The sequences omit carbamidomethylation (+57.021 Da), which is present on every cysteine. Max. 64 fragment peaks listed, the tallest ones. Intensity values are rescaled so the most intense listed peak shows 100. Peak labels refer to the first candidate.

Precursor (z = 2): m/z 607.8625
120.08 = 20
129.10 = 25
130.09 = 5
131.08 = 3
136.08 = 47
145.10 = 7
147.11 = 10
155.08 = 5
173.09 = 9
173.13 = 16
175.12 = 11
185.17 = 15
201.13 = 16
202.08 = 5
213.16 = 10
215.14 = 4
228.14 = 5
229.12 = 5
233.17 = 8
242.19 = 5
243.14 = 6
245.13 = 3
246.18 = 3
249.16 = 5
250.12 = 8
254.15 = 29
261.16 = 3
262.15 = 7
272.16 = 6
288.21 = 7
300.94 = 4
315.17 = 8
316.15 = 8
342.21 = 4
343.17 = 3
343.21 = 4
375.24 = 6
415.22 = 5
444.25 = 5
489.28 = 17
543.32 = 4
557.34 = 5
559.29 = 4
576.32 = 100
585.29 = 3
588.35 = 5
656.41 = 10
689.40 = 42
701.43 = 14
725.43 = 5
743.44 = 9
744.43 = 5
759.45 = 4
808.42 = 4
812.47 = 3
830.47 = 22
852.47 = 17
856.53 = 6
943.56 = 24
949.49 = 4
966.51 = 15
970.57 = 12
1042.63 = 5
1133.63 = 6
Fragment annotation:
* 147.11 = y(1)
* 246.18 = y(2)
* 588.35 = y(5)
* 701.43 = y(6)
* 830.47 = y(7)
* 943.56 = y(8)
* 1042.63 = y(9)
* 173.09 = b(2)
* 272.16 = b(3)
* 129.10 = y(1)-H2O
* 130.09 = y(1)-NH3
* 812.47 = y(7)-H2O
* 155.08 = b(2)-H2O
* 254.15 = b(3)-H2O
* 145.10 = a(2)
* 342.21 = int VLE
Likeliest peptide: ATVLELNDLVK
Estimated confidence: 0.99
Mods: none | Chemical formula: C54H95N13O18 | Calculated mass: 1213.6918 Da | Error: +15.3 ppm | Explained intensity: 25% | Bonds covered: 7 of 10 | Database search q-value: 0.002 | Source protein: Large ribosomal subunit protein bL12 (rplL, A0A2R7ZU75) | Peptide ends: one end was not made by the enzyme | Order taken from the database: A1-T2, N7-L9

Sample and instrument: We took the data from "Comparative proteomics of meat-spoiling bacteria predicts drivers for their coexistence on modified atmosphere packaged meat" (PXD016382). Recorded for this sample: material: bacterial cells; medium: meat simulation medium; time: exponential growth phase. Digested with trypsin. Fragmentation by HCD; spectra measured on Q Exactive HF-X.